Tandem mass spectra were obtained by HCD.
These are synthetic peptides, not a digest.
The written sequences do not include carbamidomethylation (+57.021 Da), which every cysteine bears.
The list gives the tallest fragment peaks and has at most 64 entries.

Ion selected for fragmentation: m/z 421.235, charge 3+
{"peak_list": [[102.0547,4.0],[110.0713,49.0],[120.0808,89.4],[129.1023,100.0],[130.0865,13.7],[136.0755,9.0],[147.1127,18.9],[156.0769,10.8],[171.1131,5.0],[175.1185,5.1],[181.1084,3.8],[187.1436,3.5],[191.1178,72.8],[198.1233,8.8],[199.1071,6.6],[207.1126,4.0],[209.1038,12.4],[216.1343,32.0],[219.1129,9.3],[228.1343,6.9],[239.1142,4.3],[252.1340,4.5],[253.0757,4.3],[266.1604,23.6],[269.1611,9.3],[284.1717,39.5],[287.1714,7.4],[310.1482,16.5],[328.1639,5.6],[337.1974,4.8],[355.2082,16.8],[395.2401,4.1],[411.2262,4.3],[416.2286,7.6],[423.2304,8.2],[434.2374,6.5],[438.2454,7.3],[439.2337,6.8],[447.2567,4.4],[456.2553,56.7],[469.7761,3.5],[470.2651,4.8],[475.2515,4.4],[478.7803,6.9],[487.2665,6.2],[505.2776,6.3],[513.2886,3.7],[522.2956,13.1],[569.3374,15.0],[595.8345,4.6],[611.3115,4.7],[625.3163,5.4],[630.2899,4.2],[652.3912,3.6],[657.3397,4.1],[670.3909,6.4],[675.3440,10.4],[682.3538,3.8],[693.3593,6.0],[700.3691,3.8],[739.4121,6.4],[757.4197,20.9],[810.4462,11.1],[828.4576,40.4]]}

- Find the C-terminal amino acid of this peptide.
  Lysine [K].

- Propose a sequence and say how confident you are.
  AFSKASTLTAHK
Chance of being right: 0.99

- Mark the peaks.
  147.11 y_1
284.17 y_2
355.21 y_3
456.26 y_4
569.34 y_5
670.39 y_6
757.42 y_7
828.46 y_8
478.78 y_9(2+)
522.30 y_10(2+)
595.83 y_11(2+)
219.11 b_2
434.24 b_4
505.28 b_5
693.36 b_7
129.10 y_1-H2O
130.09 y_1-NH3
266.16 y_2-H2O
337.20 y_3-H2O
438.25 y_4-H2O
439.23 y_4-NH3
739.41 y_7-H2O
810.45 y_8-H2O
469.78 y_9-H2O(2+)
470.27 y_9-NH3(2+)
513.29 y_10-H2O(2+)
416.23 b_4-H2O
487.27 b_5-H2O
675.34 b_7-H2O
191.12 a_2
181.11 int(AH-CO)
198.12 int(SK-H2O)
209.10 int(AH)
216.13 int(SK)
269.16 int(SKA-H2O)
287.17 int(SKA)
310.15 int(TAH)
110.07 H immonium
120.08 F immonium